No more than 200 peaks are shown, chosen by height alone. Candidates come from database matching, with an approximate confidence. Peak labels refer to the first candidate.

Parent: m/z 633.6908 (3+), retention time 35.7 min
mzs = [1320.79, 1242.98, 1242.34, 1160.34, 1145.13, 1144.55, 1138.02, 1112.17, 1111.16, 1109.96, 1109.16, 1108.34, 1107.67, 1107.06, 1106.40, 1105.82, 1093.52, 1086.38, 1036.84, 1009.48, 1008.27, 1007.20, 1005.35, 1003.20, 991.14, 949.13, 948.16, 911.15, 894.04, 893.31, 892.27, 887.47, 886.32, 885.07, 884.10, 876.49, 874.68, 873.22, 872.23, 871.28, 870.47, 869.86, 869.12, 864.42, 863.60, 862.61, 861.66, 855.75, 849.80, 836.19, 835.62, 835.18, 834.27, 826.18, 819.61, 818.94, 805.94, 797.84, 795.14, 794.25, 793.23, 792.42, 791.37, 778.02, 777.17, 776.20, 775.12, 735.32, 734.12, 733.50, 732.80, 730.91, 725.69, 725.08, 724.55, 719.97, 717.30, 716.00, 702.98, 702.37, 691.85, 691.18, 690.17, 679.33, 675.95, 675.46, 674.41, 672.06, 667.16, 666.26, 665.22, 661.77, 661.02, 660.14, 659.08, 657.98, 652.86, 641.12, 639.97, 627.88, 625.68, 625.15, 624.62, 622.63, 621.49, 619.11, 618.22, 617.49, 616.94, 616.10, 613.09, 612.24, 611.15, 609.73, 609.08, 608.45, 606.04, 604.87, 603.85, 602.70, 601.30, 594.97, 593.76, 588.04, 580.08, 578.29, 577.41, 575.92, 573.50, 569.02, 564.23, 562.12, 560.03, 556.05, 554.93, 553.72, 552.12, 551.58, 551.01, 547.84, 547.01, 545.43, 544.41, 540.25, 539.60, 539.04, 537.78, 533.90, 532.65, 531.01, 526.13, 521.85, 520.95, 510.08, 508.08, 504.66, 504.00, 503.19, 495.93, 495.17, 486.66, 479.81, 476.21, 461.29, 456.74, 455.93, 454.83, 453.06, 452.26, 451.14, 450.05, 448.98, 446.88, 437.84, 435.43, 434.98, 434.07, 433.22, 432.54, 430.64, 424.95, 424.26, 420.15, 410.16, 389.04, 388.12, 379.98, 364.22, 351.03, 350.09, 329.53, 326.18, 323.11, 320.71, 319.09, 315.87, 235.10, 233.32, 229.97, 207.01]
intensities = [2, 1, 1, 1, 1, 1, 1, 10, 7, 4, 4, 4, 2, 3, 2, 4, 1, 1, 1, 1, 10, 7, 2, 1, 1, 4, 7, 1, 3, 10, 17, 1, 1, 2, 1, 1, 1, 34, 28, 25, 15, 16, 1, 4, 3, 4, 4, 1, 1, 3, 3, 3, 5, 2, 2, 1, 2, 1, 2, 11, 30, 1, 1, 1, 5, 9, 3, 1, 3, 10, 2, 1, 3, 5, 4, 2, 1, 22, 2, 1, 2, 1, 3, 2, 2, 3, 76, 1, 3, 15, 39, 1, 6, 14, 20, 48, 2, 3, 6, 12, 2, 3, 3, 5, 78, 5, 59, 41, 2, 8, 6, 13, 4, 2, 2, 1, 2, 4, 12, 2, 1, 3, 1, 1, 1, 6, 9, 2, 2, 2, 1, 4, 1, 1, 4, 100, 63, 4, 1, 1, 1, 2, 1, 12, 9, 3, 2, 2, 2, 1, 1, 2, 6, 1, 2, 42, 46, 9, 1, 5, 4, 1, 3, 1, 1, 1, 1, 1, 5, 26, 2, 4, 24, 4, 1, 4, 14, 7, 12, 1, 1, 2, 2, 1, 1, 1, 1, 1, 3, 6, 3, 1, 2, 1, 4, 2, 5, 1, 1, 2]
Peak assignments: b1 434.07; b1 M+1 434.98; y5^2+ or b5^2+ 446.88; y1 451.14; y1 M+1 452.26; b6^2+ or y6^2+ 504.00; y2 552.12; b7^2+ 553.72; y8-H2O^2+ 612.24; b8^2+ 618.22; y8^2+ 621.49; y3 665.22; y3 M+1 666.26; b9^2+ 674.41; y10^2+ 733.50; y4-NH3 776.20; y4-NH3 M+1 777.17; y4 793.23; y4 M+1 794.25; b5 or y5 892.27; b6 1007.20; b7 1106.40
Sequences that fit:
  [TMTpro]-ESHPHDVQITK[TMTpro] [99%]
Modified residues: a TMTpro tag on the N-terminus and a TMTpro tag on K11
Precursor mass error: -0.1 ppm
Explained intensity: 45%
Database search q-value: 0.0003
Order taken from the database: S2-H3, P4-D6

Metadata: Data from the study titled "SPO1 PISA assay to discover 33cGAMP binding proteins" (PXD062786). The specimen is from Bacillus phage SPO1. Experimental condition: material: phage-infected cell lysate; extract: soluble protein after heat treatment (PISA); multiplexed conditions: buffer control, 3′3′-cGAMP 200 µM, 3′3′-cGG 200 µM; heat gradient 48–58 °C. Protein digestion was performed with trypsin. The instrument in this experiment was Orbitrap Eclipse; ions were fragmented by CID. Fragments were measured at unit resolution, so match them within 0.5 m/z.